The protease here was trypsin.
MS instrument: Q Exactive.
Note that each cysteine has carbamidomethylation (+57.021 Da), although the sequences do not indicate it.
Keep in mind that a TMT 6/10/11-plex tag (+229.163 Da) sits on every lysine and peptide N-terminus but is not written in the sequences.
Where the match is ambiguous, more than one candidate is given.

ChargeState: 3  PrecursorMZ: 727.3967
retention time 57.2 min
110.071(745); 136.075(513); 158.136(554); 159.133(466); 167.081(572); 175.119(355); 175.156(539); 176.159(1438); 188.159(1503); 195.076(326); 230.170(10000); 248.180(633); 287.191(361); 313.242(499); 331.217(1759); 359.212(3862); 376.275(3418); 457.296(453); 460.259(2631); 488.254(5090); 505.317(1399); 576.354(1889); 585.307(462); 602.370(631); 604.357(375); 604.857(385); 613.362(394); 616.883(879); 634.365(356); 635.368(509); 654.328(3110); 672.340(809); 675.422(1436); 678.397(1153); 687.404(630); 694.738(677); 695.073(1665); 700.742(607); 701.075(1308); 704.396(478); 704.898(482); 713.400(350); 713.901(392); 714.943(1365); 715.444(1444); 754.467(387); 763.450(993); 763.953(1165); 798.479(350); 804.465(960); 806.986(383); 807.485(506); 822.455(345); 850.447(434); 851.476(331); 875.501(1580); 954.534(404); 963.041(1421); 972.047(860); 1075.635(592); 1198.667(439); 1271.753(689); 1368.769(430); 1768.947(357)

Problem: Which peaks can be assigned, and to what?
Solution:
mz,ion
230.170,whole tag
331.217,a1
359.212,b1
376.275,y1
460.259,a2
488.254,b2
505.317,y2
576.354,y3
585.307,b3
604.357,b7-H3PO4^2
604.857,b7-H3PO4^2 13C
616.883,y7^2
654.328,b4-H3PO4
675.422,y4
694.738,p-H3PO4^3
695.073,p-H3PO4^3 13C
704.396,b9-H3PO4^2
704.898,b9-H3PO4^2 13C
714.943,y9^2
715.444,y9^2 13C
754.467,int PVKAE
804.465,y5
850.447,b6-H3PO4
875.501,y6

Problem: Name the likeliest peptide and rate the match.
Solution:
- EEPS[Phospho]PVKAEVAEK (99%)

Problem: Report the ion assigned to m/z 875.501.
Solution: m/z 875.501: y6, the last 6 residues (AEVAEK), charge 1+.